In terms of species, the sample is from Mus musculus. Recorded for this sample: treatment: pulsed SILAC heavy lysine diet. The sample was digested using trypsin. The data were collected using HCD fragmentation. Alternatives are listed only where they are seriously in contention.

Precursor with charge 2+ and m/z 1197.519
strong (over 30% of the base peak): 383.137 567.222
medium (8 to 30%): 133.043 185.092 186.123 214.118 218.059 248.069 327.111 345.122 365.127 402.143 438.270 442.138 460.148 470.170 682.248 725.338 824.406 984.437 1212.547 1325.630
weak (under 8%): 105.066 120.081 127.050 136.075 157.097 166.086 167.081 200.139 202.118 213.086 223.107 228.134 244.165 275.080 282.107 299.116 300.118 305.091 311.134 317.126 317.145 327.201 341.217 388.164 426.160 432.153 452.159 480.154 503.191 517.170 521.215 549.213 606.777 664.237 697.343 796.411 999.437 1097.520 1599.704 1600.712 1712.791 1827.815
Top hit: NVLTC[Carbamidomethyl]HVC[Carbamidomethyl]LDIC[Carbamidomethyl]NIDPSC[Carbamidomethyl]GF (confidence 99%)
PTMs: carbamidomethylation on C5, carbamidomethylation on C8, carbamidomethylation on C12 and carbamidomethylation on C18; Molecular formula: C99H156N28O33S4; Intensity explained: 86%; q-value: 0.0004; From protein: Collagen alpha-3(VI) chain (Col6a3, E9PWQ3); Taxon: Mus musculus; Residues the ladder does not order: N1-V2, T4-H6, C12-N13
Explained peaks: 166.09 -> y1 +F | 223.11 -> y2 +G | 383.14 -> y3 +C[Carbamidomethyl] | 470.17 -> y4 +S | 567.22 -> y5 +P | 682.25 -> y6 +D | 214.12 -> b2 +NV | 327.20 -> b3 +L | 725.34 -> b6 +TC[Carbamidomethyl]H | 824.41 -> b7 +V | 984.44 -> b8 +C[Carbamidomethyl] | 1097.52 -> b9 +L | 1212.55 -> b10 +D | 606.78 -> b10(2+) | 1325.63 -> b11 +I | 1599.70 -> b13 +C[Carbamidomethyl]N | 1712.79 -> b14 +I | 1827.82 -> b15 +D | 365.13 -> y3-H2O | 452.16 -> y4-H2O | 549.21 -> y5-H2O | 664.24 -> y6-H2O | 186.12 -> a2 | 697.34 -> a6 | 796.41 -> a7 | 157.10 -> int(PS-CO) | 167.08 -> int(PS-H2O) | 185.09 -> int(PS) | 200.14 -> int(NI-CO) | 213.09 -> int(DP) | 218.06 -> int(C[Carbamidomethyl]G) | 228.13 -> int(NI) | 248.07 -> int(SC[Carbamidomethyl]) | 275.08 -> int(C[Carbamidomethyl]N) | 282.11 -> int(DPS-H2O) | 300.12 -> int(DPS) | 305.09 -> int(SC[Carbamidomethyl]G) | 327.11 -> int(PSC[Carbamidomethyl]-H2O) | 345.12 -> int(PSC[Carbamidomethyl]) | 388.16 -> int(IC[Carbamidomethyl]N) | 402.14 -> int(PSC[Carbamidomethyl]G) | 460.15 -> int(DPSC[Carbamidomethyl]) | 503.19 -> int(DIC[Carbamidomethyl]N) | 120.08 -> immonium F | 133.04 -> immonium C(cam) | 1600.71 -> b13 M+1